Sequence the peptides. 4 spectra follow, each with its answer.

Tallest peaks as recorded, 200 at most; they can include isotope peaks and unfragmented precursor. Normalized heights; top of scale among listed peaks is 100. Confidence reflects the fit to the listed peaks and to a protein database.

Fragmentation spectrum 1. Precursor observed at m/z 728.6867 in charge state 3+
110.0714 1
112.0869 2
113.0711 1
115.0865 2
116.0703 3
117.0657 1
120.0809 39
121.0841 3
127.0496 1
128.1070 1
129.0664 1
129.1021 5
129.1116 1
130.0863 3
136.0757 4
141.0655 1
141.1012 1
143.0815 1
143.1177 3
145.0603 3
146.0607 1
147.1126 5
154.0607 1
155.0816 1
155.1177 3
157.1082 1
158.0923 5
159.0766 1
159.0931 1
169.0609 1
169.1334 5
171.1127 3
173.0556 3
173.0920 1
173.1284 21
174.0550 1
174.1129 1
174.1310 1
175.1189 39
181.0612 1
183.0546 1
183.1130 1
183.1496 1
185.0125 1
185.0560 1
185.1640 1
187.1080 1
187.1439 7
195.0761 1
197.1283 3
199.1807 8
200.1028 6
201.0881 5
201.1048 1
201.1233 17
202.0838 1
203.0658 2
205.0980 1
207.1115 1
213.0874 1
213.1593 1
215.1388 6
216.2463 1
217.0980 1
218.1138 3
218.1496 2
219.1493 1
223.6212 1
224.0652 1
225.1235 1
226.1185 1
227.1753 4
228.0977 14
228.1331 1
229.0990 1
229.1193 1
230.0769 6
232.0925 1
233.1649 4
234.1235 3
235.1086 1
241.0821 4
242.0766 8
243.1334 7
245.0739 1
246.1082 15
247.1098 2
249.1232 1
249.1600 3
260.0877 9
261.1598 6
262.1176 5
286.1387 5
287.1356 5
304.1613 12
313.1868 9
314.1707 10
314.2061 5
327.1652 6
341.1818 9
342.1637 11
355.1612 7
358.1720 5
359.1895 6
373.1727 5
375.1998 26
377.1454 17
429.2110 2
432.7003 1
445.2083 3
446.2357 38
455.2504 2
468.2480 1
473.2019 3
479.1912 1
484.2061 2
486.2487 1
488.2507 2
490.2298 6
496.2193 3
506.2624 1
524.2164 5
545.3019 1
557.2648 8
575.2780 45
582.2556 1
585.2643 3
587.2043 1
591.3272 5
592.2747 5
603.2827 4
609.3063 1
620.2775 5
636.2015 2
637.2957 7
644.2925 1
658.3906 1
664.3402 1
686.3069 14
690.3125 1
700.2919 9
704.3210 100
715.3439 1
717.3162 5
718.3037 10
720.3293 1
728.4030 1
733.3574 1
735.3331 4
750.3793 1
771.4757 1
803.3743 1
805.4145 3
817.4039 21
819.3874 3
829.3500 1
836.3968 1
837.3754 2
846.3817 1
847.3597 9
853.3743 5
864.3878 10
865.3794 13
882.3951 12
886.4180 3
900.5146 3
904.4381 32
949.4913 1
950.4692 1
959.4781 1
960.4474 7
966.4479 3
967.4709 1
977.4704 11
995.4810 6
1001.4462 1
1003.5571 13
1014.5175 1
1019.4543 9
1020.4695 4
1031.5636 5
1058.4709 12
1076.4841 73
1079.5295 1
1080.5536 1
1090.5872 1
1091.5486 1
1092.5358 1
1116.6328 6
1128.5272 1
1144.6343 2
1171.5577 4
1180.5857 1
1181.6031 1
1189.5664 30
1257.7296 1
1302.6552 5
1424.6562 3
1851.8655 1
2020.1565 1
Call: SGTIFDNFLIGDSIEEAAER, high, 99%
Precursor mass error: +0.0 ppm
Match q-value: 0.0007
Measured neutral mass: 2183.038 Da
Labelled peaks: 112.0869: imm(R-NH3) | 115.0865: int AA-CO | 117.0657: a2 | 120.0809: imm(F) | 121.0841: imm(F) isotope | 127.0496: b2-H2O | 141.0655: int GT-H2O | 143.0815: int AA | 143.1177: int IG-CO | 145.0603: b2 | 157.1082: y1-H2O | 158.0923: y1-NH3 | 159.0766: int GT | 171.1127: int IG | 173.0556: int GD | 173.0920: int EA-CO | 173.1284: int SI-CO | 174.1310: int SI-CO isotope | 175.1189: y1 | 183.1130: int SI-H2O | 185.0560: int DS-H2O | 187.1439: int TI-CO | 197.1283: int TI-H2O | 199.1807: int LI-CO | 201.0881: int EA | 201.1233: int SI | 202.0838: int DN-CO | 203.0658: int DS | 215.1388: int TI | 218.1138: a3 | 223.6212: y4 2+ | 225.1235: int IE-H2O | 227.1753: int LI | 228.0977: b3-H2O | 229.0990: b3-H2O isotope | 230.0769: int DN | 233.1649: int IF-CO | 234.1235: int NF-CO | 242.0766: int GDS-H2O | 243.1334: int IE | 246.1082: b3 | 247.1098: b3 isotope | 260.0877: int GDS | 261.1598: int IF | 262.1176: int NF | 286.1387: int IGD | 287.1356: y2-NH3 | 304.1613: y2 | 341.1818: b4-H2O | 358.1720: y3-NH3 | 359.1895: b4 | 373.1727: int IGDS | 375.1998: y3 | 377.1454: int FDN | 429.2110: y4-NH3 | 446.2357: y4 | 488.2507: b5-H2O | 490.2298: int IFDN | 506.2624: b5 | 524.2164: int FDNF | 557.2648: y5-H2O | 575.2780: y5 | 603.2827: b6-H2O | 686.3069: y6-H2O | 704.3210: y6 | 717.3162: b7-H2O | 718.3037: b7-NH3 | 735.3331: b7 | 817.4039: y7 | 864.3878: b8-H2O | 865.3794: b8-NH3 | 882.3951: b8 | 886.4180: y8-H2O | 904.4381: y8 | 977.4704: b9-H2O | 995.4810: b9 | 1001.4462: y9-H2O | 1019.4543: y9 | 1058.4709: y10-H2O | 1076.4841: y10 | 1091.5486: b10-NH3 | 1171.5577: y11-H2O | 1189.5664: y11 | 1302.6552: y12

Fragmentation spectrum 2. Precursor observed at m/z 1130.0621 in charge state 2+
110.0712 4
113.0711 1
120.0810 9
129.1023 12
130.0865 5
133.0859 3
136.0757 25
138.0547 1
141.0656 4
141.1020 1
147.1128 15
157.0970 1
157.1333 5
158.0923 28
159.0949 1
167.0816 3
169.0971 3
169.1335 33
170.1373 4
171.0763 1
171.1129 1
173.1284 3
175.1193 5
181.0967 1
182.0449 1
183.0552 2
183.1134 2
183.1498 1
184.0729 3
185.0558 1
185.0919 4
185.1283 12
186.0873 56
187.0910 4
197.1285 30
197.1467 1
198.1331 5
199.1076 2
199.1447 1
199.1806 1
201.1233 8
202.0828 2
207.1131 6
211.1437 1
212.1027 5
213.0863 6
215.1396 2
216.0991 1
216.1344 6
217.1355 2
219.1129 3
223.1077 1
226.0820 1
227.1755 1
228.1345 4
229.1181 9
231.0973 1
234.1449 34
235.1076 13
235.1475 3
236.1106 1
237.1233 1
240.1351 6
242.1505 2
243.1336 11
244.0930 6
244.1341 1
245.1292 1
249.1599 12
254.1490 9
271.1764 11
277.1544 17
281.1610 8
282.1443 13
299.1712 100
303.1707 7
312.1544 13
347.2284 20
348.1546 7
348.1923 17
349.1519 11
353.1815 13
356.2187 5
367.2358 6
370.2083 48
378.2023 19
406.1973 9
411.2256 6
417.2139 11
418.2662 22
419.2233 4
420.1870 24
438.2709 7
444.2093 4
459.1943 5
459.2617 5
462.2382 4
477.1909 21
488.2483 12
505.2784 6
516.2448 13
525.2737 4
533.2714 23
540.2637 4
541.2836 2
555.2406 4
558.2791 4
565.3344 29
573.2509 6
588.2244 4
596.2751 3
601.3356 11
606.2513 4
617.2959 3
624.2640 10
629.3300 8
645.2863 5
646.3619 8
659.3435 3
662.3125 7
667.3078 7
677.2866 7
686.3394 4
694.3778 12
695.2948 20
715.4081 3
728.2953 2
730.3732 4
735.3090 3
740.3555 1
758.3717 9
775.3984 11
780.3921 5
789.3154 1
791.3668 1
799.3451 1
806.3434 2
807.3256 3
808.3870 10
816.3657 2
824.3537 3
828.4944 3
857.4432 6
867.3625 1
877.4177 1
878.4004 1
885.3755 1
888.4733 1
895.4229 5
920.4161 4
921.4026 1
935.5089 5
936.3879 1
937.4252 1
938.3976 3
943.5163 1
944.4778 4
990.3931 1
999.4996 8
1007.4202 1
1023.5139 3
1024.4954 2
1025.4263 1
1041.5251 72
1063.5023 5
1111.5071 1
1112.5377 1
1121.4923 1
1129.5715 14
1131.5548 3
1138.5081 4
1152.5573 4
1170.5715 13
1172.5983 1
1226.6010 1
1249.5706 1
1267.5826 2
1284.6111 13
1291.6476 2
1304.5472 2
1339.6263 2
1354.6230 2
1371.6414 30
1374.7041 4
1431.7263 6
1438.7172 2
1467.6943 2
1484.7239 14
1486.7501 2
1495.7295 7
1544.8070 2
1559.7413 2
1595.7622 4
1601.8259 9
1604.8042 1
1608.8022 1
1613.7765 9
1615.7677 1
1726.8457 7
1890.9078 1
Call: NAIAYLELSNEPSYEFALSK, high, 99%
Precursor mass error: -0.5 ppm
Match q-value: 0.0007
Measured neutral mass: 2258.110 Da
Labelled peaks: 120.0810: imm(F) | 129.1023: y1-H2O | 130.0865: y1-NH3 | 136.0757: imm(Y) | 147.1128: y1 | 157.0970: int PS-CO | 157.1333: int AI-CO | 158.0923: a2 | 159.0949: a2 isotope | 167.0816: int PS-H2O | 173.1284: int LS-CO | 183.1134: int LS-H2O | 184.0729: int SN-H2O | 185.0919: int PS | 185.1283: int AI | 186.0873: b2 | 187.0910: b2 isotope | 201.1233: int LS | 202.0828: int SN | 207.1131: int AY-CO | 215.1396: int LE-CO | 216.0991: int NE-CO | 216.1344: y2-H2O | 217.1355: y2-H2O isotope | 219.1129: int FA | 226.0820: int NE-H2O | 234.1449: y2 | 235.1076: int AY | 235.1475: y2 isotope | 236.1106: int AY isotope | 243.1336: int LE | 244.0930: int NE | 244.1341: int LE isotope | 249.1599: int YL-CO | 271.1764: a3 | 277.1544: int YL | 281.1610: b3-H2O | 282.1443: b3-NH3 | 299.1712: b3 | 347.2284: y3 | 348.1546: int PSY | 348.1923: int IAY | 353.1815: b4-NH3 | 356.2187: int LEL | 370.2083: b4 | 406.1973: int YLE | 418.2662: y4 | 444.2093: int ELSN | 505.2784: a5 | 516.2448: b5-NH3 | 533.2714: b5 | 565.3344: y5 | 624.2640: int PSYEF | 629.3300: b6-NH3 | 646.3619: b6 | 694.3778: y6 | 758.3717: b7-NH3 | 775.3984: b7 | 857.4432: y7 | 944.4778: y8 | 1023.5139: y9-H2O | 1024.4954: y9-NH3 | 1041.5251: y9 | 1152.5573: y10-H2O | 1170.5715: y10 | 1267.5826: y11-NH3 | 1284.6111: y11 | 1354.6230: y12-NH3 | 1371.6414: y12 | 1467.6943: y13-NH3 | 1484.7239: y13 | 1595.7622: y14-H2O | 1613.7765: y14 | 1726.8457: y15

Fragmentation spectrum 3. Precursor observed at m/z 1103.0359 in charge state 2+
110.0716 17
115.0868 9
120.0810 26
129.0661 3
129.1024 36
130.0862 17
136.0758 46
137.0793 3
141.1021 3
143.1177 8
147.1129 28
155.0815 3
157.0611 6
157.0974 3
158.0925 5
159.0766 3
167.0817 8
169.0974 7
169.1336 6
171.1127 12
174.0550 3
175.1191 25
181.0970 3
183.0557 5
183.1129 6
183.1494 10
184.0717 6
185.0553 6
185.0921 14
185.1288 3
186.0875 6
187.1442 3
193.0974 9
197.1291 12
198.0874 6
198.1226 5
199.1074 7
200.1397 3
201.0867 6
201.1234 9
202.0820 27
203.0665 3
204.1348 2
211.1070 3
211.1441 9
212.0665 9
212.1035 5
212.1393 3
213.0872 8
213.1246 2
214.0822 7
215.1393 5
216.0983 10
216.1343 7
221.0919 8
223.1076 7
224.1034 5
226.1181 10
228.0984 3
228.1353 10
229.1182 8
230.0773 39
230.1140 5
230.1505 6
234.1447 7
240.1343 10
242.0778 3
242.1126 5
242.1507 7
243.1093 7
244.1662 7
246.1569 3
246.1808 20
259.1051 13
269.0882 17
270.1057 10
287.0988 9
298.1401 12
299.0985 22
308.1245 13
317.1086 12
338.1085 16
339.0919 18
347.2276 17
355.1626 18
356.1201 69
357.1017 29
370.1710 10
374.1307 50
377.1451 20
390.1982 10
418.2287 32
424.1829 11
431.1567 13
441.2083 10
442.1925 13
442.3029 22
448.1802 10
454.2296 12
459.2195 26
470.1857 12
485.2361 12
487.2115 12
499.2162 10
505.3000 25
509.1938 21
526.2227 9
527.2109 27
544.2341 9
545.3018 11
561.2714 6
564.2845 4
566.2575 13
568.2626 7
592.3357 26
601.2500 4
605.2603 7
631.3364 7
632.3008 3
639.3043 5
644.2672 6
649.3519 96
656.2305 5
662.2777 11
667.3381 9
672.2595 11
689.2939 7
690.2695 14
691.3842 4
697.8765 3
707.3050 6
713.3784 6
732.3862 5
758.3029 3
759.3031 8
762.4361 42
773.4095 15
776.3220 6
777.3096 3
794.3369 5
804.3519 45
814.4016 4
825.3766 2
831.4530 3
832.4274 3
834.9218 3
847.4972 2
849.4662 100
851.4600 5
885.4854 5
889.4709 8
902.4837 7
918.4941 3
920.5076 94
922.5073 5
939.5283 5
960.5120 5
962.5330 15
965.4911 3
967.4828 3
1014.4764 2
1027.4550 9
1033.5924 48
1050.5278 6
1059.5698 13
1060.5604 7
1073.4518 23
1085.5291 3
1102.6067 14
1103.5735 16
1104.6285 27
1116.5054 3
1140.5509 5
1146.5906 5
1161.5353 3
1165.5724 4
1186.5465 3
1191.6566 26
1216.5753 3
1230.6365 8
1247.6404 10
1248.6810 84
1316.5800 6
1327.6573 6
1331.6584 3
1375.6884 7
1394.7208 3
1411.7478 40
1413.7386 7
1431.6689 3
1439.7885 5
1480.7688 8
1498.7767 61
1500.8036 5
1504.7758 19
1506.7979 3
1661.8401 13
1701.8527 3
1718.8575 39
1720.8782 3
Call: DNSGIGYSYGSAIASLGSGTTVK, high, 99%
Precursor mass error: -1.1 ppm
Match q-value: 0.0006
Measured neutral mass: 2204.057 Da
Labelled peaks: 129.1024: y1-H2O | 130.0862: y1-NH3 | 136.0758: imm(Y) | 137.0793: imm(Y) isotope | 143.1177: int GI-CO | 147.1129: y1 | 159.0766: int SA | 171.1127: int GI | 183.1129: int SL-H2O | 185.1288: int AI | 193.0974: int GY-CO | 198.0874: int GSA-H2O | 201.1234: int SL | 202.0820: a2 | 212.0665: b2-H2O | 216.0983: int GSA | 221.0919: int GY | 228.1353: int GIG | 230.0773: b2 | 246.1808: y2 | 259.1051: int NSG | 299.0985: b3-H2O | 308.1245: int GYS | 317.1086: b3 | 347.2276: y3 | 356.1201: b4-H2O | 357.1017: b4-NH3 | 374.1307: b4 | 459.2195: a5 | 470.1857: b5-NH3 | 487.2115: b5 | 505.3000: y5 | 526.2227: b6-H2O | 527.2109: b6-NH3 | 544.2341: b6 | 592.3357: y6 | 631.3364: y7-H2O | 649.3519: y7 | 689.2939: b7-H2O | 690.2695: b7-NH3 | 707.3050: b7 | 762.4361: y8 | 776.3220: b8-H2O | 777.3096: b8-NH3 | 794.3369: b8 | 831.4530: y9-H2O | 849.4662: y9 | 902.4837: y10-H2O | 920.5076: y10 | 1033.5924: y11 | 1191.6566: y13 | 1248.6810: y14 | 1394.7208: y15-NH3 | 1411.7478: y15 | 1480.7688: y16-H2O | 1498.7767: y16 | 1661.8401: y17 | 1701.8527: y18-NH3 | 1718.8575: y18

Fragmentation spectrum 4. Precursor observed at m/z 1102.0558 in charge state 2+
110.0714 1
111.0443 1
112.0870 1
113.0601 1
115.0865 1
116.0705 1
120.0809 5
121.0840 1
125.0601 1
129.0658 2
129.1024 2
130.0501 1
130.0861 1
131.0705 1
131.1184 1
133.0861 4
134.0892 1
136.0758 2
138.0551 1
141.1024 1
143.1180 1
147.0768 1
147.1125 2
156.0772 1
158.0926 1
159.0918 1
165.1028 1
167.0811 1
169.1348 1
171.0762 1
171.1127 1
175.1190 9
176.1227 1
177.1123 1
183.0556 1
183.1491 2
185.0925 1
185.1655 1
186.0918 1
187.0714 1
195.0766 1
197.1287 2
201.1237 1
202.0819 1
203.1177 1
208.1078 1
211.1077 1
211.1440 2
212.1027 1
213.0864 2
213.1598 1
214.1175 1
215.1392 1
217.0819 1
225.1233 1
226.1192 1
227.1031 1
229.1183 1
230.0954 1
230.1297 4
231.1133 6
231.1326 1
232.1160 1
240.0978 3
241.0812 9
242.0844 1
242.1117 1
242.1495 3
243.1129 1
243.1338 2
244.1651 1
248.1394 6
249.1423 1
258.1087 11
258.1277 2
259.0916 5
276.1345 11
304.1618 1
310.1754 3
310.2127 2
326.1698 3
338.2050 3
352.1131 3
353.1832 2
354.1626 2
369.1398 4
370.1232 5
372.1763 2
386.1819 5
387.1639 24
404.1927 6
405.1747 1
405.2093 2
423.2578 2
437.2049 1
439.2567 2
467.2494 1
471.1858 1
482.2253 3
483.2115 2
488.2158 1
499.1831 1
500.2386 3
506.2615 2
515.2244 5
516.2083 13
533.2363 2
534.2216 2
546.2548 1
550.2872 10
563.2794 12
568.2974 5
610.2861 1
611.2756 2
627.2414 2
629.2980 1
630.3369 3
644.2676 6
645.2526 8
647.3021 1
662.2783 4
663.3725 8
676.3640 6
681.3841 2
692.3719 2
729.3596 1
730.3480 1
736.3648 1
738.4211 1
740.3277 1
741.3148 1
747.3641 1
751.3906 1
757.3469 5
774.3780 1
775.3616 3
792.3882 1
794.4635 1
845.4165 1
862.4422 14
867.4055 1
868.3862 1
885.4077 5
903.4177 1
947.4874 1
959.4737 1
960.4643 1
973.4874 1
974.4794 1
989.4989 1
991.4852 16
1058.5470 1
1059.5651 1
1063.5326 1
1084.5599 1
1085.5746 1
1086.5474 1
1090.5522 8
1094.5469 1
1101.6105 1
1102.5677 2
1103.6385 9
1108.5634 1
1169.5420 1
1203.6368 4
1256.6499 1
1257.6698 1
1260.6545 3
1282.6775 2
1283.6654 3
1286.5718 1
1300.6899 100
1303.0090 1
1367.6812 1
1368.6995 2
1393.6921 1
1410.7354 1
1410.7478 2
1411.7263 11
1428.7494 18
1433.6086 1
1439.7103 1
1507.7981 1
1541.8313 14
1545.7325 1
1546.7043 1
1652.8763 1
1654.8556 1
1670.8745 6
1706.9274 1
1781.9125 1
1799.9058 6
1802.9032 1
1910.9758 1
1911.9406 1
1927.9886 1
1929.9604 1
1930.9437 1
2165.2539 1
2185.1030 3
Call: QFQEELQPLVEWLGTTER, high, 99%
Precursor mass error: +0.6 ppm
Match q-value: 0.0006
Measured neutral mass: 2202.097 Da
Labelled peaks: 112.0870: imm(R-NH3) | 120.0809: imm(F) | 121.0840: imm(F) isotope | 143.1180: int LG-CO | 158.0926: y1-NH3 | 159.0918: imm(W) | 171.1127: int LG | 175.1190: y1 | 176.1227: y1 isotope | 183.1491: int PL-CO | 185.1655: int LV-CO | 201.1237: int VE-CO | 211.1077: int VE-H2O | 211.1440: int PL | 213.1598: int LV | 215.1392: int EL-CO | 225.1233: int EL-H2O | 226.1192: int QP | 229.1183: int VE | 240.0978: int QE-H2O | 241.0812: int EE-H2O | 242.0844: int EE-H2O isotope | 242.1495: int LQ | 243.1338: int EL | 248.1394: a2 | 249.1423: a2 isotope | 258.1087: int QE | 259.0916: int EE | 276.1345: b2 | 304.1618: y2 | 310.2127: int PLV | 372.1763: int EEL | 386.1819: b3-H2O | 387.1639: b3-NH3 | 404.1927: b3 | 405.1747: int FQE | 405.2093: y3 | 439.2567: int PLVE | 500.2386: int QEEL | 506.2615: y4 | 515.2244: b4-H2O | 516.2083: b4-NH3 | 533.2363: b4 | 534.2216: int FQEE | 546.2548: y5-NH3 | 563.2794: y5 | 644.2676: b5-H2O | 645.2526: b5-NH3 | 662.2783: b5 | 676.3640: y6 | 738.4211: int PLVEWL | 747.3641: a6 | 757.3469: b6-H2O | 775.3616: b6 | 845.4165: y7-NH3 | 862.4422: y7 | 885.4077: b7-H2O | 903.4177: b7 | 991.4852: y8 | 1090.5522: y9 | 1203.6368: y10 | 1282.6775: y11-H2O | 1283.6654: y11-NH3 | 1300.6899: y11 | 1410.7354: y12-H2O | 1411.7263: y12-NH3 | 1428.7494: y12 | 1541.8313: y13 | 1652.8763: y14-H2O | 1670.8745: y14 | 1781.9125: y15-H2O | 1799.9058: y15 | 1927.9886: y16

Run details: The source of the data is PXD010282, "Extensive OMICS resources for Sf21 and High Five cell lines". The study covers Spodoptera frugiperda and Trichoplusia ni. Protease used: trypsin. Peaks come from MaxQuant's processed lists, in which most multiply charged fragments are given as 1+.